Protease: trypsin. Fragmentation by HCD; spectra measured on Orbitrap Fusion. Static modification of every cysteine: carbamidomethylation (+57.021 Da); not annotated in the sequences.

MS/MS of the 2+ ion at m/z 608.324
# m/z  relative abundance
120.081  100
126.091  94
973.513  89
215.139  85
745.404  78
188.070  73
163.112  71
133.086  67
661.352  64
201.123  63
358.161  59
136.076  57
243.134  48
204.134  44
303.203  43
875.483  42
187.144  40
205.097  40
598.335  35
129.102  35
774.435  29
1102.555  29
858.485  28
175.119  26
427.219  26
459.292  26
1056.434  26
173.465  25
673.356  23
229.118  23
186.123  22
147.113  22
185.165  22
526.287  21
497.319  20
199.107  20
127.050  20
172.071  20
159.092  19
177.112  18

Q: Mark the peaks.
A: 120.081 imm. F, 136.076 imm. Y, 175.119 y1, 215.139 a2, 243.134 b2, 358.161 b3, 598.335 y4, 745.404 y5, 858.485 y6, 973.513 y7, 1102.555 y8

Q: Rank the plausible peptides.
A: IEDLFFYIR
Certainty: 99%
Other contenders: none close

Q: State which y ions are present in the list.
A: y1, y4, y5, y6, y7 and y8.

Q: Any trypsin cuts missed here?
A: The peptide contains none.

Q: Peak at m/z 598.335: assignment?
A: m/z 598.335 is assigned as y4, that is, the last 4 residues (FYIR), charge 1+.

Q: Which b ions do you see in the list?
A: b2 and b3.